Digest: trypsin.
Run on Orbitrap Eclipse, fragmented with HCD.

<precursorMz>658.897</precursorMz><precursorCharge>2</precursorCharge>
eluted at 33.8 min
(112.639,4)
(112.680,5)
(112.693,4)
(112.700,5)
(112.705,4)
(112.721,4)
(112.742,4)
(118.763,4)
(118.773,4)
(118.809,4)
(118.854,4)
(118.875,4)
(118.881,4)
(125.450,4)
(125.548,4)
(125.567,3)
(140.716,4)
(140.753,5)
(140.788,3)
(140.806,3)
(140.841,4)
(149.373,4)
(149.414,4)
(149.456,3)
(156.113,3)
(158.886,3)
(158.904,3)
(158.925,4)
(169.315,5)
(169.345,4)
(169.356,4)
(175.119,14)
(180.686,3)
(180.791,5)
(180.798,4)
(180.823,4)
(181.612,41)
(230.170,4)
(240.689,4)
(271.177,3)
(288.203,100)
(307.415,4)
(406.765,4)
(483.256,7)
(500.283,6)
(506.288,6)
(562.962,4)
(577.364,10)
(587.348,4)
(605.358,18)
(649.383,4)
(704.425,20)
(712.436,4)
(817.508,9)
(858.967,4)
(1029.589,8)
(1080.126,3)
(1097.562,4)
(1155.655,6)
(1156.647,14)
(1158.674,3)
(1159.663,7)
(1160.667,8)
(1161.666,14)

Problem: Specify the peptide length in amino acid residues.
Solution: 9 residues long.

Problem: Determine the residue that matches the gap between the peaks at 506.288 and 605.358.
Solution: That is a gap of 99.070, so it matches valine (V) (residue mass 99.068).

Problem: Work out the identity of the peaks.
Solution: y2 = 288.20, b4 = 704.43, b3 = 605.36, y1 = 175.12, a3 = 577.36, b5 = 817.51, b7 = 1029.59, y4-NH3 = 483.26, b2 = 506.29, y4 = 500.28, y6 = 712.44, b3-H2O = 587.35, y2-NH3 = 271.18

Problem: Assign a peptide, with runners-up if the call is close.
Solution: [+304.2071]-NSVVIPDLR
Match confidence: firm, 99%

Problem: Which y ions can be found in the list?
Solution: y1, y2, y4 and y6.

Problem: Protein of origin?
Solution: Roundabout homolog 1 (ROBO1, Q9Y6N7), residues 734 to 742.

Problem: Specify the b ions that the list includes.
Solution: b2, b3, b4, b5 and b7.

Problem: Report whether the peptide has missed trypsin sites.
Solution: No.